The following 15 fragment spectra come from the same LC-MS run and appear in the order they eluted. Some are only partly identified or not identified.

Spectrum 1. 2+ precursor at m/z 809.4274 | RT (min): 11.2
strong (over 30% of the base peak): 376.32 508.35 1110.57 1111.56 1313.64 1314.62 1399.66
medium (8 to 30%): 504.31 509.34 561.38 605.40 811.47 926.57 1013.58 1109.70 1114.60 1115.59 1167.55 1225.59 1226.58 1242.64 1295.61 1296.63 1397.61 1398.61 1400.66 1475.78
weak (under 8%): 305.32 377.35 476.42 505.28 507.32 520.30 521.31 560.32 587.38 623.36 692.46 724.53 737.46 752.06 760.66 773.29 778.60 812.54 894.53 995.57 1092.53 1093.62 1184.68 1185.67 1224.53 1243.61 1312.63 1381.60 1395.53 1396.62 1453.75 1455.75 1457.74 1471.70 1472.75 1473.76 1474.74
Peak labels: 376.32 -> b1; 377.35 -> b1 13C; 476.42 -> a2; 504.31 -> b2; 505.28 -> b2 13C; 507.32 -> y7²⁺; 508.35 -> y2; 509.34 -> y2 13C; 587.38 -> b3-H2O; 605.40 -> b3; 623.36 -> y3; 692.46 -> b4; 724.53 -> y4; 811.47 -> y5; 812.54 -> y5 13C; 894.53 -> b6; 926.57 -> y6; 1013.58 -> y7; 1092.53 -> b8-H2O; 1110.57 -> b8; 1111.56 -> b8 13C; 1114.60 -> y8; 1115.59 -> y8 13C; 1167.55 -> b9; 1225.59 -> y9-NH3; 1226.58 -> y9-NH3 13C; 1242.64 -> y9; 1243.61 -> y9 13C
ID: (itraq8)-AQTSDSTDGK(itraq8)
Match probability: 99%
Not ruled out: n/a

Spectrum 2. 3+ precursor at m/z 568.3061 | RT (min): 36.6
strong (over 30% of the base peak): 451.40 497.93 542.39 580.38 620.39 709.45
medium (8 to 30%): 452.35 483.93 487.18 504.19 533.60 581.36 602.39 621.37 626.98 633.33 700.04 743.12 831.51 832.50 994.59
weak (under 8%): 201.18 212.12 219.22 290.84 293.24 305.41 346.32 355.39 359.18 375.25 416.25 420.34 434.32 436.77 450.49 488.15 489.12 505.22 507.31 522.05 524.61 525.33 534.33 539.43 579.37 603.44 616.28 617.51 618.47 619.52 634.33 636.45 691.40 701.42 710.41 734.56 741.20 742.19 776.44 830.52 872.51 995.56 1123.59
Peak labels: 416.25 -> b5²⁺; 420.34 -> b1; 434.32 -> y1-NH3; 436.77 -> y4²⁺; 451.40 -> y1; 452.35 -> y1 13C; 497.93 -> b6²⁺; 507.31 -> b2; 533.60 -> y6-H2O²⁺; 542.39 -> y6²⁺; 580.38 -> y2; 581.36 -> y2 13C; 602.39 -> b3-H2O; 603.44 -> b3-H2O 13C; 620.39 -> b3; 621.37 -> b3 13C; 626.98 -> b8²⁺; 633.33 -> y8-H2O²⁺; 691.40 -> y3-H2O; 709.45 -> y3; 710.41 -> y3 13C; 831.51 -> b5; 832.50 -> b5 13C; 872.51 -> y4; 994.59 -> b6; 995.56 -> b6 13C; 1123.59 -> b7
ID: (itraq8)-DSLPNYEEK(itraq8)
Match probability: 99%
Not ruled out: n/a

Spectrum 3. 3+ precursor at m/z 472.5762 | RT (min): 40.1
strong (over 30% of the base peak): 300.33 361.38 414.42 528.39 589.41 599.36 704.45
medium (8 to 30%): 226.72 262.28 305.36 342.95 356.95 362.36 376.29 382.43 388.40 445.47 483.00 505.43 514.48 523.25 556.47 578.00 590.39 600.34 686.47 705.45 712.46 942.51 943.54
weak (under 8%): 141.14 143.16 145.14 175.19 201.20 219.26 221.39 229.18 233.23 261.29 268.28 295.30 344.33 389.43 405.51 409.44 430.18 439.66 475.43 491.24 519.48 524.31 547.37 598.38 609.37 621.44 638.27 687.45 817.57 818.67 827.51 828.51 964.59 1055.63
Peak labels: 175.19 -> y1; 226.72 -> b1²⁺; 262.28 -> y2; 295.30 -> y5²⁺; 300.33 -> b2²⁺; 356.95 -> b3²⁺; 361.38 -> y3; 362.36 -> y3 13C; 409.44 -> y7²⁺; 414.42 -> b4²⁺; 483.00 -> y8²⁺; 528.39 -> b6²⁺; 578.00 -> b7²⁺; 589.41 -> y5; 590.39 -> y5 13C; 599.36 -> b2; 600.34 -> b2 13C; 621.44 -> b8²⁺; 686.47 -> y6-H2O; 704.45 -> y6; 705.45 -> y6 13C; 712.46 -> b3; 817.57 -> y7; 818.67 -> y7 13C; 827.51 -> b4; 828.51 -> b4 13C; 942.51 -> b5; 943.54 -> b5 13C; 964.59 -> y8; 1055.63 -> b6
ID: (itraq8)-M(ox)M(ox)LDDIVSR
Match probability: 99%
Not ruled out: n/a

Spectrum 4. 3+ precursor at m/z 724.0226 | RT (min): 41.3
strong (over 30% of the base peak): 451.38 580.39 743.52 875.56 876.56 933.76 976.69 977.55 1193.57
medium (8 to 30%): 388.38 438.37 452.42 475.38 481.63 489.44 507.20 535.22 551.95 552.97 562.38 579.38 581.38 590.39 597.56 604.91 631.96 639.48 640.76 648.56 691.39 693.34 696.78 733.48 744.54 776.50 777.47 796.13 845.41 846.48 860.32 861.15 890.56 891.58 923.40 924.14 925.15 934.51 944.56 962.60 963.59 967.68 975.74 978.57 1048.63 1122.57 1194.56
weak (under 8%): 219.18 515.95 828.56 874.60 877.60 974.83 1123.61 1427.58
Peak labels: 451.38 -> y1; 452.42 -> y1 13C; 475.38 -> b2; 489.44 -> y5²⁺; 515.95 -> y6-H2O²⁺; 580.39 -> y2; 581.38 -> y2 13C; 590.39 -> b3; 597.56 -> b9²⁺; 604.91 -> y7²⁺; 631.96 -> b10-H2O²⁺; 639.48 -> y8-H2O²⁺; 640.76 -> b10²⁺; 648.56 -> y8²⁺; 743.52 -> y3; 744.54 -> y3 13C; 776.50 -> b5; 777.47 -> b5 13C; 796.13 -> b12²⁺; 860.32 -> b13²⁺; 875.56 -> b6; 876.56 -> b6 13C; 890.56 -> y4; 891.58 -> y4 13C; 944.56 -> b7-H2O; 962.60 -> b7; 963.59 -> b7 13C; 977.55 -> y5; 978.57 -> y5 13C; 1048.63 -> y6; 1122.57 -> b8; 1123.61 -> b8 13C; 1193.57 -> b9; 1194.56 -> b9 13C; 1427.58 -> b11
ID: (itraq8)-GLDEGVSC(cam)ASM(ox)YEK(itraq8)
Match probability: 99%
Not ruled out: n/a

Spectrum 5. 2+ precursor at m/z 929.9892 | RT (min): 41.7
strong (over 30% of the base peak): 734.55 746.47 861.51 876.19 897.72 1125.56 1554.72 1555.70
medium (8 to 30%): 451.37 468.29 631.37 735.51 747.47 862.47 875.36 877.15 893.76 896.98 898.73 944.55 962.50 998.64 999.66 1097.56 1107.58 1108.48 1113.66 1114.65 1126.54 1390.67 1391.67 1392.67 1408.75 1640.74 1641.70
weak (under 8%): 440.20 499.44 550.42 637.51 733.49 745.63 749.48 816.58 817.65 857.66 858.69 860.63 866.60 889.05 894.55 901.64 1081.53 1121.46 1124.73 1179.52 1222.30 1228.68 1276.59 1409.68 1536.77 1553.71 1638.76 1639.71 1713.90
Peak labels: 451.37 -> y1; 468.29 -> b1; 550.42 -> y2; 631.37 -> b2; 637.51 -> y3; 734.55 -> y4; 735.51 -> y4 13C; 746.47 -> b3; 747.47 -> b3 13C; 861.51 -> b4; 862.47 -> b4 13C; 897.72 -> y5; 898.73 -> y5 13C; 944.55 -> b5-H2O; 962.50 -> b5; 998.64 -> y6; 999.66 -> y6 13C; 1097.56 -> a6; 1107.58 -> b6-H2O; 1108.48 -> b6-H2O 13C; 1113.66 -> y7; 1114.65 -> y7 13C; 1125.56 -> b6; 1126.54 -> b6 13C; 1228.68 -> y8; 1390.67 -> b9-H2O; 1391.67 -> y9; 1392.67 -> y9 13C; 1408.75 -> b9; 1409.68 -> b9 13C
ID: (itraq8)-YYDDTYPSVK(itraq8)
Match probability: 99%
Not ruled out: n/a

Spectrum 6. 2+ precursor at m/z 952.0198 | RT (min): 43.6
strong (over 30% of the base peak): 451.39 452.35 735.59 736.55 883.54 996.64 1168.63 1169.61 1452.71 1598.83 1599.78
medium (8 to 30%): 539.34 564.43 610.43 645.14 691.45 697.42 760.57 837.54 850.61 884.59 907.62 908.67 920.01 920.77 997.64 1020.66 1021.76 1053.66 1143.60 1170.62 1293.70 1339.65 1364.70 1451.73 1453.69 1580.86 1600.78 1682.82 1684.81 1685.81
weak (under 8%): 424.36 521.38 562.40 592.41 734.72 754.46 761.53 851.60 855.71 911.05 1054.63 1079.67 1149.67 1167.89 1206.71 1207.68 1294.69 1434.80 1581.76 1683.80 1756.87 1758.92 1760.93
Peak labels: -
ID: no confident match

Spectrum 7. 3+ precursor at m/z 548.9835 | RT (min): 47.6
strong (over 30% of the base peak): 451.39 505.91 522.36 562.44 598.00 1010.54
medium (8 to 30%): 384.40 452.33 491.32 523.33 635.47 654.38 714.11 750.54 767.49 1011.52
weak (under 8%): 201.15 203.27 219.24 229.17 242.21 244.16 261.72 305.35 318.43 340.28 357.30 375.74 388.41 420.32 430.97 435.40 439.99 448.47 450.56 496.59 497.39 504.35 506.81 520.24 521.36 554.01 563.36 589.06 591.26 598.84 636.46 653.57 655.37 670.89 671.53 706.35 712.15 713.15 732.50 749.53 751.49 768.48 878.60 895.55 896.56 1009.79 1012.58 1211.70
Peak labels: 318.43 -> y3²⁺; 384.40 -> b4²⁺; 420.32 -> b1; 448.47 -> b5²⁺; 451.39 -> y1; 452.33 -> y1 13C; 491.32 -> b2; 496.59 -> y6²⁺; 505.91 -> b6²⁺; 522.36 -> y2; 523.33 -> y2 13C; 562.44 -> b7²⁺; 598.00 -> b8²⁺; 635.47 -> y3; 654.38 -> b3; 655.37 -> b3 13C; 750.54 -> y4; 751.49 -> y4 13C; 767.49 -> b4; 768.48 -> b4 13C; 878.60 -> y5; 895.55 -> b5; 896.56 -> b5 13C; 1010.54 -> b6; 1011.52 -> b6 13C
ID: (itraq8)-DAYLQDLAK(itraq8)
Match probability: 99%
Not ruled out: n/a

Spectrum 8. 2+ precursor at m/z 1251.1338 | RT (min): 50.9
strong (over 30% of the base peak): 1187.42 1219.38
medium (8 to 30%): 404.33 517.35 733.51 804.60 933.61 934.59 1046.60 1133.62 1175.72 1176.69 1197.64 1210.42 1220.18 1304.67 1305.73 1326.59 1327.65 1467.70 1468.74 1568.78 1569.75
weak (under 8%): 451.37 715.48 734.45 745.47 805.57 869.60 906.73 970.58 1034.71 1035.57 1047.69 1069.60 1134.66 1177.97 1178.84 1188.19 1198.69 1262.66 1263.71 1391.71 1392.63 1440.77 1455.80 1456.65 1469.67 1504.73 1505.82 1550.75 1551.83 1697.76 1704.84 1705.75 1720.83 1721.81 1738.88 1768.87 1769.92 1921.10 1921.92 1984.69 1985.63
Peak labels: 404.33 -> b1; 451.37 -> y1; 517.35 -> b2; 715.48 -> b4-H2O; 733.51 -> b4; 734.45 -> b4 13C; 745.47 -> y3; 804.60 -> b5; 805.57 -> b5 13C; 933.61 -> b6 or y5; 1034.71 -> y6; 1035.57 -> y6 13C; 1046.60 -> b7; 1047.69 -> b7 13C; 1175.72 -> b8; 1176.69 -> b8 13C; 1197.64 -> y7; 1198.69 -> y7 13C; 1304.67 -> b9; 1305.73 -> b9 13C; 1326.59 -> y8; 1327.65 -> y8 13C; 1455.80 -> y9; 1456.65 -> y9 13C; 1467.70 -> b10; 1468.74 -> b10 13C; 1568.78 -> y10 or b11; 1697.76 -> y11; 1738.88 -> b13-H2O; 1768.87 -> y12; 1769.92 -> y12 13C
ID: (itraq8)-VISEAELEEYTSTM(ox)M(ox)K(itraq8)
Match probability: 99%
Not ruled out: n/a

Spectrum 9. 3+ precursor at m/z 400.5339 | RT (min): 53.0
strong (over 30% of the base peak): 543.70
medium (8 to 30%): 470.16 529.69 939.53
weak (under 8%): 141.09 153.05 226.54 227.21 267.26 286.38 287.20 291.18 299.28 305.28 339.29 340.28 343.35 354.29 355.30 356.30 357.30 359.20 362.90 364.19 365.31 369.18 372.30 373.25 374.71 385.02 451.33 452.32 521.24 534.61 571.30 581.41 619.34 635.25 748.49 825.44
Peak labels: -
ID: (ac)-M(ox)DAQSSAK(itraq8)
Match probability: 45%
Not ruled out: n/a

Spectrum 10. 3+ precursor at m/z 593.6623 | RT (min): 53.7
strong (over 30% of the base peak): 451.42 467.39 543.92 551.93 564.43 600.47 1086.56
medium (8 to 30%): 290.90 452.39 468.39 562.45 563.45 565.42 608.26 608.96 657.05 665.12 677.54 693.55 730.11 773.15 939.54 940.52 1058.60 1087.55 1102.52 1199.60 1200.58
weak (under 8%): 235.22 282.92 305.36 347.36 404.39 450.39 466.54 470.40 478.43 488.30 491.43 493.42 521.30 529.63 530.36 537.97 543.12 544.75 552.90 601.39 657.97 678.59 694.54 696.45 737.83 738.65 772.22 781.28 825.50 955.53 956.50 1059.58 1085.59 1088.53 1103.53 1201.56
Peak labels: -
ID: none found

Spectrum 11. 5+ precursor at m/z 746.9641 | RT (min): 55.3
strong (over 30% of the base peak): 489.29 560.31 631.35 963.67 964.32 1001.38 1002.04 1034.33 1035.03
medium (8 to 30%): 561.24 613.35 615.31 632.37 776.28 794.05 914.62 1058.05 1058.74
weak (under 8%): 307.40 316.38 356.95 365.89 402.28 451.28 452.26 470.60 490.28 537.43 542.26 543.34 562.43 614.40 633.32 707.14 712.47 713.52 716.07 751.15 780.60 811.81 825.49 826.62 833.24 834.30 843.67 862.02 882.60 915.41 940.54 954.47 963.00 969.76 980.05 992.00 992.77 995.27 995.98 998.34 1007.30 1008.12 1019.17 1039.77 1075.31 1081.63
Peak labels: 402.28 -> y3; 452.26 -> b1; 489.29 -> y4; 490.28 -> y4 13C; 560.31 -> y5; 561.24 -> y5 13C; 613.35 -> y6-H2O; 615.31 -> b2; 631.35 -> y6; 632.37 -> y6 13C; 914.62 -> b17³⁺; 940.54 -> b5; 963.67 -> b18³⁺; 1001.38 -> b19³⁺; 1034.33 -> b20³⁺; 1058.05 -> b21³⁺
ID: (itraq8)-M(ox)YPIDFEK(itraq8)DDDSNFHM(ox)DFIVAASNLR
Match probability: 99%
Not ruled out: n/a

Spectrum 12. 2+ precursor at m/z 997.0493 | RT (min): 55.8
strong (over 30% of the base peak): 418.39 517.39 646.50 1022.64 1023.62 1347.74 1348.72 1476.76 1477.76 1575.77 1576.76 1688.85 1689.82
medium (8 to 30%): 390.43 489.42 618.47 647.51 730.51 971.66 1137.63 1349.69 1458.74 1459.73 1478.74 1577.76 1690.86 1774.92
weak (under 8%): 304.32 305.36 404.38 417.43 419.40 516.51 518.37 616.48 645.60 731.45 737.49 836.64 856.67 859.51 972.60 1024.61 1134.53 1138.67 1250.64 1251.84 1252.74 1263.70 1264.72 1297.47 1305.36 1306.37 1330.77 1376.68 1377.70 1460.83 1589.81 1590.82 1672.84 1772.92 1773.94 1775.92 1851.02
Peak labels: 390.43 -> a1; 404.38 -> y3; 418.39 -> b1; 419.40 -> b1 13C; 489.42 -> a2; 517.39 -> y4 or b2; 616.48 -> y5; 618.47 -> a3; 646.50 -> b3; 647.51 -> b3 13C; 730.51 -> y6; 731.45 -> y6 13C; 856.67 -> b5; 859.51 -> y7; 971.66 -> b6; 972.60 -> b6 13C; 1022.64 -> y8; 1023.62 -> y8 13C; 1137.63 -> y9; 1138.67 -> y9 13C; 1250.64 -> y10; 1263.70 -> b8; 1264.72 -> b8 13C; 1330.77 -> y11-NH3; 1347.74 -> y11; 1348.72 -> y11 13C; 1377.70 -> b9; 1458.74 -> y12-H2O or b10-H2O; 1476.76 -> y12; 1477.76 -> y12 13C; 1575.77 -> y13; 1576.76 -> y13 13C; 1589.81 -> b11; 1672.84 -> b12-H2O
ID: (itraq8)-LVEPLDYENVITQR
Match probability: 99%
Not ruled out: n/a

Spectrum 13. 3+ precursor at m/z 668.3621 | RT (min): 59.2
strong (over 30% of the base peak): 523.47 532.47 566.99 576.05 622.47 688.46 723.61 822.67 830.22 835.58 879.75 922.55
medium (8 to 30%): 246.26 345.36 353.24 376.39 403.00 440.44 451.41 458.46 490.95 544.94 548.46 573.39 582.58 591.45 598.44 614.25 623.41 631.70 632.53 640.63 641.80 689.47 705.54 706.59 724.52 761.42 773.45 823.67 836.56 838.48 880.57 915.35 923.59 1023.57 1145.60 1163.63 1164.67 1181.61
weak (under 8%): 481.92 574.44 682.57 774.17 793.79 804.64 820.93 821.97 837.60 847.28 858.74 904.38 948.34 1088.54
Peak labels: 246.26 -> y2; 345.36 -> y3; 376.39 -> b1; 440.44 -> y4-H2O or b6²⁺; 458.46 -> y4; 523.47 -> b2; 532.47 -> b8-H2O²⁺; 573.39 -> y5; 574.44 -> y5 13C; 576.05 -> b9-H2O²⁺; 582.58 -> y11-H2O²⁺; 591.45 -> y11²⁺; 622.47 -> b3; 623.41 -> b3 13C; 682.57 -> y13-H2O²⁺; 688.46 -> y6; 689.47 -> y6 13C; 705.54 -> b4-H2O; 706.59 -> b4-H2O 13C; 723.61 -> b4; 724.52 -> b4 13C; 773.45 -> b12²⁺; 804.64 -> b5-H2O; 822.67 -> b5; 823.67 -> b5 13C; 830.22 -> b13²⁺; 835.58 -> y7; 836.56 -> y7 13C; 879.75 -> b14²⁺ or b6; 915.35 -> b15²⁺; 922.55 -> y8; 923.59 -> y8 13C; 1023.57 -> y9; 1181.61 -> y11
ID: (itraq8)-AFVTVGTTSFDDLVAR
Match probability: 99%
Not ruled out: n/a

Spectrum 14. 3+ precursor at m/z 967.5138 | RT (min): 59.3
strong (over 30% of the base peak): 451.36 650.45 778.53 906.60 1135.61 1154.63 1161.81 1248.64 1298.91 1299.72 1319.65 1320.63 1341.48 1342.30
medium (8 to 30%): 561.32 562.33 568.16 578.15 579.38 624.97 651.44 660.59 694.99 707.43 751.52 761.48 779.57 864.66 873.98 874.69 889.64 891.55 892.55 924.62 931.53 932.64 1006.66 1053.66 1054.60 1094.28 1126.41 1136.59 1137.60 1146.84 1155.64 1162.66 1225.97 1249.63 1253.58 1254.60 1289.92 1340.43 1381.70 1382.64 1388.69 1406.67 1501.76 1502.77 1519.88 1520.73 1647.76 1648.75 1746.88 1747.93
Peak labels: 451.36 -> y1; 561.32 -> y2-H2O or b2-NH3; 579.38 -> y2; 624.97 -> b8²⁺; 650.45 -> y3; 651.44 -> y3 13C; 694.99 -> b10-H2O²⁺; 707.43 -> b3; 751.52 -> b11-H2O²⁺; 761.48 -> y4-NH3; 778.53 -> y4; 779.57 -> y4 13C; 873.98 -> b13²⁺; 889.64 -> y5-NH3; 891.55 -> b5; 892.55 -> b5 13C; 906.60 -> y5; 924.62 -> b14²⁺; 1006.66 -> b6; 1053.66 -> y6; 1054.60 -> y6 13C; 1126.41 -> b17²⁺; 1135.61 -> b7; 1136.59 -> b7 13C; 1154.63 -> y7; 1155.64 -> y7 13C; 1161.81 -> b18²⁺; 1225.97 -> b19²⁺; 1248.64 -> b8; 1249.63 -> b8 13C; 1253.58 -> y8; 1254.60 -> y8 13C; 1319.65 -> b9; 1320.63 -> b9 13C; 1381.70 -> y9; 1382.64 -> y9 13C; 1406.67 -> b10; 1519.88 -> b11; 1520.73 -> b11 13C; 1647.76 -> b12; 1648.75 -> b12 13C; 1746.88 -> b13; 1747.93 -> b13 13C
ID: (itraq8)-C(cam)IEALDELASLQVTM(ox)QQAQK(itraq8)
Match probability: 99%
Not ruled out: n/a

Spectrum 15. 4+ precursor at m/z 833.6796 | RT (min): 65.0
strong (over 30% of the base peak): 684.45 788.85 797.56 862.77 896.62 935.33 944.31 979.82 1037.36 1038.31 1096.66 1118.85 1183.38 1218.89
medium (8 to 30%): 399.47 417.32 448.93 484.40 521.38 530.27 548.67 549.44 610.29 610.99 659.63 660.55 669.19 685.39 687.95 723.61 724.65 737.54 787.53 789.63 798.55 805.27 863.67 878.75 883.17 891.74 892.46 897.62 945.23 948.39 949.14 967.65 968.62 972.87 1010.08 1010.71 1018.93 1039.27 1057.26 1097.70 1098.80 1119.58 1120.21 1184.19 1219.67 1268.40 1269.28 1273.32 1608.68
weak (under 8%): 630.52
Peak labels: 417.32 -> y3; 521.38 -> b2; 530.27 -> y4; 630.52 -> b8²⁺; 684.45 -> b3; 685.39 -> b3 13C; 723.61 -> b10²⁺; 724.65 -> y9²⁺; 787.53 -> y6; 797.56 -> b4; 798.55 -> b4 13C; 805.27 -> b11²⁺; 862.77 -> y11²⁺; 878.75 -> b12²⁺; 896.62 -> b5; 897.62 -> b5 13C; 944.31 -> y12²⁺; 967.65 -> b6; 968.62 -> b6 13C; 979.82 -> y13²⁺; 1037.36 -> y14²⁺; 1057.26 -> b15²⁺; 1096.66 -> b7; 1097.70 -> b7 13C; 1118.85 -> y15²⁺; 1183.38 -> y16²⁺; 1218.89 -> y17²⁺; 1268.40 -> y18²⁺; 1273.32 -> b16²⁺
ID: (itraq8)-SEYIVAEYDAYFEEVK(itraq8)QEINQR
Match probability: 99%
Not ruled out: n/a

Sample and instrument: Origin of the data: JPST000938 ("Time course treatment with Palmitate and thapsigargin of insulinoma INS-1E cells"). Source species: Rattus rattus. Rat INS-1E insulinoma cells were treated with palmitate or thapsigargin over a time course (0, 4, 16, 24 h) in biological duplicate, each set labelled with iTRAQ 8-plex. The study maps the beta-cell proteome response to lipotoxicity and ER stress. Sample details: material: INS-1E insulinoma cells; strain: INS-1E. Proteolysis was carried out with trypsin. Which instrument and fragmentation? LTQ Orbitrap Velos and CID. Expect fragment mass errors of up to 0.5 m/z.